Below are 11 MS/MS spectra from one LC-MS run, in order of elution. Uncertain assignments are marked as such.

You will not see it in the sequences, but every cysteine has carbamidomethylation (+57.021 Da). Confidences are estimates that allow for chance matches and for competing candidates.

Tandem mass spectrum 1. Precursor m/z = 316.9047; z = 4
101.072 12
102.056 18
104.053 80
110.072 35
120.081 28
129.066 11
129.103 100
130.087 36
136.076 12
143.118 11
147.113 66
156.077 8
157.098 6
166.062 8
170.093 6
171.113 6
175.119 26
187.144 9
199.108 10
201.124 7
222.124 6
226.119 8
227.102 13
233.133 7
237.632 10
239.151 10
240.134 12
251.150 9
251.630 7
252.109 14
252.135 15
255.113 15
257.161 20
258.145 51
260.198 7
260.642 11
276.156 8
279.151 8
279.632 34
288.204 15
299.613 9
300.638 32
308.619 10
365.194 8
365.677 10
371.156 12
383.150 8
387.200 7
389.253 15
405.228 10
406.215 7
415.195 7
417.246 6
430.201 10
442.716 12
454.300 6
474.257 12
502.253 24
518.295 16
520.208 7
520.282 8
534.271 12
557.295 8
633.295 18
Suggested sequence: IHNHMPEMQK
Posterior probability: 99%
Runners-up: -
PTMs: none | Error: +3.5 ppm | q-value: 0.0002
Marked peaks: 147.113 y1 | 406.215 y3 | 251.150 b2 | 365.194 b3 | 502.253 b4 | 251.630 b4++ | 633.295 b5 | 365.677 b6++ | 430.201 b7++ | 129.103 y1-H2O | 130.087 y1-NH3 | 257.161 y2-H2O | 258.145 y2-NH3 | 474.257 a4 | 383.150 int. NHM | 520.208 int. HNHM | 101.072 immonium Q | 102.056 immonium E | 104.053 immonium M | 110.072 immonium H

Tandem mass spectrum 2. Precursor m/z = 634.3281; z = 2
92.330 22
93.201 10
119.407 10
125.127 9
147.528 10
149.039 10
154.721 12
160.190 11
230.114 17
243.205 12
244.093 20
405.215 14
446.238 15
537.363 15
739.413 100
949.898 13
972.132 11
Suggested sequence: ENREAVAPEPR
Posterior probability: 60%
Runners-up: -
Marked peaks: 739.413 y7 | 244.093 b2

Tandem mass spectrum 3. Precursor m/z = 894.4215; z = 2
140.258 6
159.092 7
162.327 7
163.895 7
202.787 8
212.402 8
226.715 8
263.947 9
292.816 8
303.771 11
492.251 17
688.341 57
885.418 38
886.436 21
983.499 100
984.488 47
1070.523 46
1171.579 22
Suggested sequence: QQSSWTSPPTPGSSGQR
Posterior probability: 90%
Runners-up: -
PTMs: none | Error: +2.8 ppm | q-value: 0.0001
Marked peaks: 688.341 y7 | 886.436 y9 | 983.499 y10 | 492.251 y10++ | 1070.523 y11 | 1171.579 y12 | 885.418 p-H2O++ | 159.092 immonium W

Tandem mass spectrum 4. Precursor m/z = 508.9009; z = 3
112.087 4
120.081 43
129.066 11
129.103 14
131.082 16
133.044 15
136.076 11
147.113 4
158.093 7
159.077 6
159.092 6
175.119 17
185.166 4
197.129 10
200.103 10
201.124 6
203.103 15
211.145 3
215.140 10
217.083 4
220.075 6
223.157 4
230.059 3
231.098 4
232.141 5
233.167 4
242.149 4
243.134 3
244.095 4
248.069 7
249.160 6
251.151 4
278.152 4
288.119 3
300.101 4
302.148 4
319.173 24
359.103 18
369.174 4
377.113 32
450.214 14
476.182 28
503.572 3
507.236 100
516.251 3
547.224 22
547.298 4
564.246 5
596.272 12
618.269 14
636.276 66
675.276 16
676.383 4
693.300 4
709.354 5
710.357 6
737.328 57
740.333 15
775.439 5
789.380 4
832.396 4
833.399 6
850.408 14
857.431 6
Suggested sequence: CSEVAQLTEGMSGR
Posterior probability: 99%
Runners-up: -
PTMs: only the fixed ones | Error: +6.6 ppm | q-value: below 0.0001
Marked peaks: 175.119 y1 | 232.141 y2 | 319.173 y3 | 450.214 y4 | 507.236 y5 | 636.276 y6 | 737.328 y7 | 850.408 y8 | 248.069 b2 | 377.113 b3 | 476.182 b4 | 547.224 b5 | 675.276 b6 | 158.093 y1-NH3 | 302.148 y3-NH3 | 618.269 y6-H2O | 832.396 y8-H2O | 516.251 y10-H2O++ | 230.059 b2-H2O | 359.103 b3-H2O | 133.044 a1 | 220.075 a2 | 197.129 int. LT-H2O | 200.103 int. AQ | 203.103 int. TE-CO | 215.140 int. LT | 217.083 int. SE | 231.098 int. TE | 242.149 int. QL | 288.119 int. TEG | 112.087 immonium R-NH3

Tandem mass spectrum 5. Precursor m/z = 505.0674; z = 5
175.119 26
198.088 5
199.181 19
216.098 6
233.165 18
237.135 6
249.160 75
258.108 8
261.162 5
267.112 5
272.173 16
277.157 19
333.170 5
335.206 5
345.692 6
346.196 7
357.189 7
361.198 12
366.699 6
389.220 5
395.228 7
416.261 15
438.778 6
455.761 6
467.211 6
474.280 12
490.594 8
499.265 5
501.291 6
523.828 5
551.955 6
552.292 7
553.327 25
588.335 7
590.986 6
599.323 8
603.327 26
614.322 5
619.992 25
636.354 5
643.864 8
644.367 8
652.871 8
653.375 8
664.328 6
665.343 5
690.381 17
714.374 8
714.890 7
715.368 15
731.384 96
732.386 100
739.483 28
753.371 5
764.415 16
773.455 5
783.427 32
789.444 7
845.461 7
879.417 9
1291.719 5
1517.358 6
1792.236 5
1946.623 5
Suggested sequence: FLQSSTSVENHEFLLVHHLQR
Posterior probability: 99%
Runners-up: -
PTMs: none | Error: +5.3 ppm | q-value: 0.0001
Marked peaks: 175.119 y1 | 416.261 y3 | 553.327 y4 | 690.381 y5 | 345.692 y5++ | 789.444 y6 | 395.228 y6++ | 1291.719 y10 | 714.890 y11++ | 590.986 y14+++ | 619.992 y15+++ | 261.162 b2 | 389.220 b3 | 664.328 b6 | 233.165 a2

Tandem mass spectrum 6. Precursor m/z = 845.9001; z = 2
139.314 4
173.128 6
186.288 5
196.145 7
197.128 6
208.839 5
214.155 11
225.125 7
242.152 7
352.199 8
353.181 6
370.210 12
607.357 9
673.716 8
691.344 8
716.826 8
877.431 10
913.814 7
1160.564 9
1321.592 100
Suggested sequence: QLQPDEEEDYLGVR
Posterior probability: 60%
Runners-up: -
Marked peaks: 607.357 y5 | 1321.592 y11 | 242.152 b2 | 370.210 b3 | 716.826 y12-NH3++ | 225.125 b2-NH3 | 352.199 b3-H2O | 353.181 b3-NH3 | 214.155 a2

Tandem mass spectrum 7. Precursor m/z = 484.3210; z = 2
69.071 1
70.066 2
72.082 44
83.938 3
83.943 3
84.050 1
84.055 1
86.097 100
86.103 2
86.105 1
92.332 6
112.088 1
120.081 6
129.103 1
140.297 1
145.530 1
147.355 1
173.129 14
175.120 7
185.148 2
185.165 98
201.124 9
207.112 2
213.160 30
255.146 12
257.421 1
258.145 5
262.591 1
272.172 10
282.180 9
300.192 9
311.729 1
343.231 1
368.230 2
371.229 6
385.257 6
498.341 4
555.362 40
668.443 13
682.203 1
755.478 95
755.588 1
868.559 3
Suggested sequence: VISLGLLPR
Posterior probability: 99%
Runners-up: -
PTMs: none | Error: +5.0 ppm | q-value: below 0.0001
Marked peaks: 175.120 y1 | 272.172 y2 | 385.257 y3 | 498.341 y4 | 555.362 y5 | 668.443 y6 | 755.478 y7 | 868.559 y8 | 213.160 b2 | 300.192 b3 | 255.146 y2-NH3 | 368.230 y3-NH3 | 282.180 b3-H2O | 185.165 a2 | 173.129 int. IS-CO | 201.124 int. IS | 258.145 int. SLG | 371.229 int. ISLG | 70.066 immonium P | 72.082 immonium V | 86.097 immonium L/I | 112.088 immonium R-NH3

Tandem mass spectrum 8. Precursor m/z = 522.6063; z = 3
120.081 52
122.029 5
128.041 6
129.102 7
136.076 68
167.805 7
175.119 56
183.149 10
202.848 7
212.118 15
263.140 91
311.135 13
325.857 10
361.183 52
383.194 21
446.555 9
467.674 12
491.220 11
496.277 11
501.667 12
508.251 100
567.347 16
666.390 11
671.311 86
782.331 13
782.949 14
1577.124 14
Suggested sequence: LPIGDVATQYFADR
Posterior probability: 90%
Runners-up: -
PTMs: none | Error: +5.4 ppm | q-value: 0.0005
Marked peaks: 175.119 y1 | 361.183 y3 | 508.251 y4 | 671.311 y5 | 496.277 b5 | 491.220 y4-NH3 | 183.149 a2 | 383.194 int. PIGD | 120.081 immonium F | 136.076 immonium Y

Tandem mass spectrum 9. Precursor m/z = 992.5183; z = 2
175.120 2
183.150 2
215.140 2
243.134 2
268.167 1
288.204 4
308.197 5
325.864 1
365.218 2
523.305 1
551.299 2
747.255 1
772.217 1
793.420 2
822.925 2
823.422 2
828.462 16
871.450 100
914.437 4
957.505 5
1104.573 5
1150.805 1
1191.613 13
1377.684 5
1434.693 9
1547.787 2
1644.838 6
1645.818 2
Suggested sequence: IEPPLGWSFEPTNVELR
Posterior probability: 99%
Runners-up: -
PTMs: none | Error: +6.0 ppm | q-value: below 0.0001
Marked peaks: 175.120 y1 | 288.204 y2 | 828.462 y7 | 957.505 y8 | 1104.573 y9 | 1191.613 y10 | 1377.684 y11 | 1434.693 y12 | 1547.787 y13 | 1644.838 y14 | 822.925 y14++ | 871.450 y15++ | 243.134 b2 | 793.420 b7 | 215.140 a2 | 268.167 int. PLG | 308.197 int. PPL | 365.218 int. PPLG | 551.299 int. PPLGW | 823.422 y14++ isotope

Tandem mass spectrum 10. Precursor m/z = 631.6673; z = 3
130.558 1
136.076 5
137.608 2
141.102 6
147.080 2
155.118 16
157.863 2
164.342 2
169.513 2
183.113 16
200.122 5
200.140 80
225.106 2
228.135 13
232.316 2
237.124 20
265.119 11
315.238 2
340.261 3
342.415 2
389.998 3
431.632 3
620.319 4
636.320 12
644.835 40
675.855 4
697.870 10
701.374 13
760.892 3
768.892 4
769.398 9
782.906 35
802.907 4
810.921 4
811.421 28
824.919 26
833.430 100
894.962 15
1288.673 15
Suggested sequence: INYTINIM[Oxidation]ELKTNGPR
Posterior probability: 80%
Runners-up: -
Marked peaks: 1288.673 y11 | 644.835 y11++ | 701.374 y12++ | 833.430 y14++ | 228.135 b2 | 782.906 b13++ | 811.421 b14++ | 636.320 y11-NH3++ | 824.919 y14-NH3++ | 802.907 b14-NH3++ | 200.140 a2 | 237.124 int. YT-CO | 265.119 int. YT | 136.076 immonium Y

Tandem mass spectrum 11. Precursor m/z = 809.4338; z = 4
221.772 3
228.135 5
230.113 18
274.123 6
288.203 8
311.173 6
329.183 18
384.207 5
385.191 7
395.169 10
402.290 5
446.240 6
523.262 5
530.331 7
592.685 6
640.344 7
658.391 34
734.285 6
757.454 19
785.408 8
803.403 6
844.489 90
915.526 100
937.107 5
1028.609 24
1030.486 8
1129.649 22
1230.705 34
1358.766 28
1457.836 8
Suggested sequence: AQAIADDAQKDLDEALPALDAALASLRNLNK
Posterior probability: 60%
Runners-up: -
Marked peaks: 757.454 y6 | 844.489 y7 | 915.526 y8 | 1028.609 y9 | 228.135 int. NL

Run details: The sample was obtained from Mus musculus. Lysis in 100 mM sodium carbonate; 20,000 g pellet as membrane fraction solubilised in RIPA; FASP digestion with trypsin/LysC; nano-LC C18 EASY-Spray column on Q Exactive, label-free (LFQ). Sample details: strain: F9; tumor type: teratocarcinoma; extract: membrane-enriched fraction. Peptides were generated by digestion with trypsin. For these measurements the instrument was Q Exactive and fragmentation was done by HCD.